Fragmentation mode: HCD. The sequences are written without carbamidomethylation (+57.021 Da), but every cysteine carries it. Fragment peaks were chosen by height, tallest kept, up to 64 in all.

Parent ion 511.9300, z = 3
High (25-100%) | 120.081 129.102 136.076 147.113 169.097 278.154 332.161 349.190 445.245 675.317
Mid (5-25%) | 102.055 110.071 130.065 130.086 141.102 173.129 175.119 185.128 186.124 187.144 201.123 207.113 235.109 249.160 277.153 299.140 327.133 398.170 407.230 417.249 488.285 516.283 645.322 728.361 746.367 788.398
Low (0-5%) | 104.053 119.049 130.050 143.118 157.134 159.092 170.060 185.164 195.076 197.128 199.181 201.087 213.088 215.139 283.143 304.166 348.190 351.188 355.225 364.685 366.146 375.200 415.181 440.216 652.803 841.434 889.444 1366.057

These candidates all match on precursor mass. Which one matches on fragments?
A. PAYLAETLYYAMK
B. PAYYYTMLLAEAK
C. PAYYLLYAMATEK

Best fit: A
Looking at matched b and y ions, we get 12 for A, 3 for B and 3 for C.

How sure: 99%
Peak identities:
147.113 y1 +K
278.154 y2 +M
349.190 y3 +A
675.317 y5 +YY
788.398 y6 +L
889.444 y7 +T
169.097 b2 +PA
332.161 b3 +Y
445.245 b4 +L
516.283 b5 +A
645.322 b6 +E
746.367 b7 +T
129.102 y1-H2O
130.086 y1-NH3
728.361 b7-H2O
141.102 a2
304.166 a3
417.249 a4
488.285 a5
157.134 internal LA-CO
185.128 internal LA
187.144 internal TL-CO
197.128 internal TL-H2O
201.087 internal AE
207.113 internal AY-CO
215.139 internal TL
235.109 internal AY
249.160 internal YL-CO
277.153 internal YL
299.140 internal YY-CO
327.133 internal YY
348.190 internal AYL
366.146 internal YAM
398.170 internal YYA
440.216 internal LYY
102.055 imm E
104.053 imm M
136.076 imm Y